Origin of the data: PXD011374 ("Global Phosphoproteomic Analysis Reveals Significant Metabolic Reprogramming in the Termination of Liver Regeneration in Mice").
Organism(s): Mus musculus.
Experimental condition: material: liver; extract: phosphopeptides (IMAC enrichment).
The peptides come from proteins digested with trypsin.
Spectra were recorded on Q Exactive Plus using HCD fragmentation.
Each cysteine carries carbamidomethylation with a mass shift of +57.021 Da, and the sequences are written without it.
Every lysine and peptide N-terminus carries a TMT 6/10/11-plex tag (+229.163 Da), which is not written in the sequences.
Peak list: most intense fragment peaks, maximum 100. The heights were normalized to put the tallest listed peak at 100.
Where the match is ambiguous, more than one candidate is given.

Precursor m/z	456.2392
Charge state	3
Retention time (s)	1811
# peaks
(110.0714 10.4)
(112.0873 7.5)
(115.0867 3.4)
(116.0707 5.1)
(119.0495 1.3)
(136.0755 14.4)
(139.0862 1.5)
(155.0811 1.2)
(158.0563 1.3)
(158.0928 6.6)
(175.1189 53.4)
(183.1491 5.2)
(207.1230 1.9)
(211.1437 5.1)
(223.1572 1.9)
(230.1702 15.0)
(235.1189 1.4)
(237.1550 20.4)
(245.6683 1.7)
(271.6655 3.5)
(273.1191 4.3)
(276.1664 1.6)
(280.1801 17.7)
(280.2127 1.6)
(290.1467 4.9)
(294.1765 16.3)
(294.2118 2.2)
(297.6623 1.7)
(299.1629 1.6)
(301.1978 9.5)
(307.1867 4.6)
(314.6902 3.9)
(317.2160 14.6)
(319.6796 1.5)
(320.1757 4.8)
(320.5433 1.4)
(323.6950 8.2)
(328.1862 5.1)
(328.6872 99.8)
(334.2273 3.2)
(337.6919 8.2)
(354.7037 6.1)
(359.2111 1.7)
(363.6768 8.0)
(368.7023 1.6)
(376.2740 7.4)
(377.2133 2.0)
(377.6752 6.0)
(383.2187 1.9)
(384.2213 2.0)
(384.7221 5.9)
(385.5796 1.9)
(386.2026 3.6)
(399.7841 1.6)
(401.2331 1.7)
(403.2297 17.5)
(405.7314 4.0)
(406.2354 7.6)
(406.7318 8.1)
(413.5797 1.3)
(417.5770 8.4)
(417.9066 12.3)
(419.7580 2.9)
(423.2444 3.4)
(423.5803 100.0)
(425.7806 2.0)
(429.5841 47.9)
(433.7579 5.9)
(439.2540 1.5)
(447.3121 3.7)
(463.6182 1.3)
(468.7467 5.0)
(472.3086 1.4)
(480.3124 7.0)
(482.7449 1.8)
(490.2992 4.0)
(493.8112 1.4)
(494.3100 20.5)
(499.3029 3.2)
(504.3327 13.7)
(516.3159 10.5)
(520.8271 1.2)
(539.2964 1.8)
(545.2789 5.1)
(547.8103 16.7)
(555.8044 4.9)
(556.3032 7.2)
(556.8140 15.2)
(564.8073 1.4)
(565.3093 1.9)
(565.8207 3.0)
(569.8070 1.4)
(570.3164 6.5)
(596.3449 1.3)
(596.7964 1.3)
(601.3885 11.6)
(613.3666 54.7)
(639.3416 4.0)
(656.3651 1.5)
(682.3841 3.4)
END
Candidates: {"SRNS(+79.97)PLLDR": "99%"}
Intensity explained: 55%; Backbone bonds with an ion: 7 of 8; Protein match: Serine/threonine-protein kinase MARK2 (Mark2, Q05512); Location: 480-488; Order taken from the database: S1-R2
Assignments: 423.5803 = prec-H3PO4+++ | 328.6872 = b(4)-H3PO4++ | 613.3666 = y(5) | 175.1189 = y(1) | 237.1550 = b(2)++ | 403.2297 = y(3) | 547.8103 = b(8)-H3PO4++ | 294.1765 = b(3)++ | 230.1702 = intact tag | 516.3159 = y(4) | 112.0873 = imm. R-NH3 | 158.0928 = y(1)-NH3 | 570.3164 = b(3)-NH3 | 377.6752 = b(4)++ | 433.7579 = b(6)-H3PO4++ | 183.1491 = internal PL-CO | 211.1437 = internal PL | 290.1467 = y(2) | 307.1867 = y(5)++ | 273.1191 = y(2)-NH3 | 490.2992 = b(7)-H3PO4++ | 386.2026 = y(3)-NH3 | 682.3841 = y(6)-H3PO4 | 377.2133 = b(5)-H3PO4++ | 482.7449 = b(6)++ | 439.2540 = internal PLLD | 656.3651 = b(4)-H3PO4 | 596.7964 = b(8)++ | 596.3449 = y(5)-NH3